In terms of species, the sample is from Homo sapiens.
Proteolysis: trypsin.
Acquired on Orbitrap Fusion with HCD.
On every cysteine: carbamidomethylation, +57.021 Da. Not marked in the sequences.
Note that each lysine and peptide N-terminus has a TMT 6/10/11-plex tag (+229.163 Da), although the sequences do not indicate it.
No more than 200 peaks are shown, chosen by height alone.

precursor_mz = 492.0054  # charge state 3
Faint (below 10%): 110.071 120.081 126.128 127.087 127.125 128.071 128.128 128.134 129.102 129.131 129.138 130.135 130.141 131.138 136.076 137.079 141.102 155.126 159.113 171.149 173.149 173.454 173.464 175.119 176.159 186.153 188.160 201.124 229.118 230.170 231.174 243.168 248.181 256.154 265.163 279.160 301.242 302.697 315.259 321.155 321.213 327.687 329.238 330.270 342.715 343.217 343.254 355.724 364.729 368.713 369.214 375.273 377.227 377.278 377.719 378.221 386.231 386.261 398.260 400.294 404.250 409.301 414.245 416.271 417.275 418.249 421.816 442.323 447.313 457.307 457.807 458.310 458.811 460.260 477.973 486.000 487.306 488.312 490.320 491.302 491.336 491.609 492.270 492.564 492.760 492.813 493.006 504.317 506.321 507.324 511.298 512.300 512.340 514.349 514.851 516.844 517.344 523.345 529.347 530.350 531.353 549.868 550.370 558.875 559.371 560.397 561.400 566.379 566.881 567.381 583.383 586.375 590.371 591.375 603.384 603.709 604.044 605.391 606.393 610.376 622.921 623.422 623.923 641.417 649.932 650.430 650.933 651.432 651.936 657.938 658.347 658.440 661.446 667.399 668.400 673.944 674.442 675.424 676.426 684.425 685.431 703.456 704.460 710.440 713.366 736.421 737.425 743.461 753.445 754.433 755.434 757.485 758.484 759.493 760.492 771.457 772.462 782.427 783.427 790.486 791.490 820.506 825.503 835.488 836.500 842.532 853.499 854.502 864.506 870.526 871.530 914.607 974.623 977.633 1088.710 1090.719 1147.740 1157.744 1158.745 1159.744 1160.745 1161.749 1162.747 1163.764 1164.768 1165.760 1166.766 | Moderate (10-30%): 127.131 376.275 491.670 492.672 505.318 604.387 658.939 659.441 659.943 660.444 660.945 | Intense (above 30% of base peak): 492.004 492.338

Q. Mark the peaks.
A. 376.275 (y(1)+ +K), 447.313 (y(2)+ +A), 560.397 (y(3)+ +I), 675.424 (y(4)+ +D), 516.844 (y(5)++ +K), 566.379 (y(6)++ +V), 343.254 (b(1)+ +L), 442.323 (b(2)+ +V), 400.294 (b(3)++ +K), 914.607 (b(4)+ +D), 457.807 (b(4)++), 514.349 (b(5)++ +I), 549.868 (b(6)++ +A), 315.259 (a(1)+), 486.000 (precursor-H2O+++), 492.004 (precursor+++), 230.170 (intact tag), 126.128 (reporter ion), 127.125 (reporter ion), 127.131 (reporter ion), 128.128 (reporter ion), 128.134 (reporter ion), 129.131 (reporter ion), 129.138 (reporter ion), 130.135 (reporter ion), 130.141 (reporter ion), 131.138 (reporter ion), 231.174 (intact tag 13C), 377.278 (y(1)+ 13C), 458.310 (b(4)++ 13C), 458.811 (b(4)++ 13C2), 492.338 (precursor+++ 13C), 492.672 (precursor+++ 13C2), 493.006 (precursor+++ 13C3), 514.851 (b(5)++ 13C), 517.344 (y(5)++ 13C), 550.370 (b(6)++ 13C), 561.400 (y(3)+ 13C), 566.881 (y(6)++ 13C), 567.381 (y(6)++ 13C2), 676.426 (y(4)+ 13C)

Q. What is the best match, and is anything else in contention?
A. LVKDIAK
Certainty: fairly confident, 90%
Also possible: IVKDLAK, doubtful, 5%

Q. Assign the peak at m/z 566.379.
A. m/z 566.379 is labelled y(6)++, which refers to the last 6 residues (VKDIAK), charge 2+.